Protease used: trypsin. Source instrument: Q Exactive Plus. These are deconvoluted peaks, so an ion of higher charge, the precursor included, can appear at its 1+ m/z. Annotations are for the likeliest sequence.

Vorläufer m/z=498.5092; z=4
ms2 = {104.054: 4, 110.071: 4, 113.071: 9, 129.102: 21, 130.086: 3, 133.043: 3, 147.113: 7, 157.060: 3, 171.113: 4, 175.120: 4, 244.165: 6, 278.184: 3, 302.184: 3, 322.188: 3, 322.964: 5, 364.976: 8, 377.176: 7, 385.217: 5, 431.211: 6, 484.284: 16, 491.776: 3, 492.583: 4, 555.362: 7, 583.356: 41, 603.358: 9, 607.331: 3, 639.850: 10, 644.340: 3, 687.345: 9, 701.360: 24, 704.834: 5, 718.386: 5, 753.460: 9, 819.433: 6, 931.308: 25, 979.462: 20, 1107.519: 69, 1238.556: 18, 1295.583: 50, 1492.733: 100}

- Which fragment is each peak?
  104.054 is Imm-M, 133.043 is Imm-C(cam), 171.113 is int(IG), 175.120 is y1, 302.184 is y5^2, 385.217 is b3, 431.211 is y16^4, 484.284 is b4, 555.362 is a5, 583.356 is b5, 603.358 is y5, 701.360 is y6-NH3, 704.834 is y13^2, 718.386 is y6, 753.460 is b7, 819.433 is y7, 979.462 is y8, 1107.519 is y10, 1238.556 is y11, 1295.583 is y12

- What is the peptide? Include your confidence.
    LRDVVIGMGAC(cam)TDSKVNR [near certain, 99%]